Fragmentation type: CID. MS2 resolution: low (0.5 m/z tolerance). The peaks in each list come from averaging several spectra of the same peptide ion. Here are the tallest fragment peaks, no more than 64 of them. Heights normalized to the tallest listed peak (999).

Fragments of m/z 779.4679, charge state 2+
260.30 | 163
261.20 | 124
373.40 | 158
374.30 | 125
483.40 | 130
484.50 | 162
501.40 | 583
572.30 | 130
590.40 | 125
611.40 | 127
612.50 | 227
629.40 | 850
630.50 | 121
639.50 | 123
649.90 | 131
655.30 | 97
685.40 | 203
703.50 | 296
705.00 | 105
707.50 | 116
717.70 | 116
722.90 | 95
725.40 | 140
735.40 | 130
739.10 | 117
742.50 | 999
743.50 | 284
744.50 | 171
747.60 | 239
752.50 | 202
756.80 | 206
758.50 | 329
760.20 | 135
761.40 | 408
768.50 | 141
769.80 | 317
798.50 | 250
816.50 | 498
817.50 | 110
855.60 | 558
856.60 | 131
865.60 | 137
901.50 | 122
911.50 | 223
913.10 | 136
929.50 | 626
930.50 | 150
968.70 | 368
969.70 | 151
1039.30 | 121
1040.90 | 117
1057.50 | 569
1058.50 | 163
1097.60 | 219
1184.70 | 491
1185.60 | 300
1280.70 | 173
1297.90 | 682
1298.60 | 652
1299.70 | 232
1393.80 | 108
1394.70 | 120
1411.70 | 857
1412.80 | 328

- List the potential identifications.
  LM[Oxidation]ISELLLQQLLK
Estimated probability: 99%

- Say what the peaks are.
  {"y2": 260.30, "y3": 373.40, "y4": 501.40, "y5": 629.40, "y6": 742.50, "y7": 855.60, "y8": 968.70, "y9": 1097.60, "y10": 1184.70, "y11": 1297.90, "y12²⁺": 722.90, "b5": 590.40, "b6": 703.50, "b7": 816.50, "b8": 929.50, "b9": 1057.50, "b11": 1298.60, "b12": 1411.70, "y4-H2O": 483.40, "y5-H2O": 611.40, "y6-NH3": 725.40, "b5-H2O": 572.30, "b6-H2O": 685.40, "b7-H2O": 798.50, "b8-H2O": 911.50, "b12-H2O": 1393.80, "b12-NH3": 1394.70, "b11-H2O or y11-NH3": 1280.70, "y5 isotope": 630.50, "y6 isotope": 743.50, "b7 isotope": 817.50, "y7 isotope": 856.60, "b8 isotope": 930.50, "y8 isotope": 969.70, "b9 isotope": 1058.50, "b11 isotope": 1299.70, "b12 isotope": 1412.80}

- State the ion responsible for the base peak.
  m/z 742.50 is due to y6, that is, the last 6 residues (LQQLLK), charge 1+.

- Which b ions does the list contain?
  b5, b6, b7, b8, b9, b11 and b12.

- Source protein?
  BAG family molecular chaperone regulator 1A (bag101, O60125), residues 144 to 156.

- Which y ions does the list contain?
  y2, y3, y4, y5, y6, y7, y8, y9, y10, y11 and y12.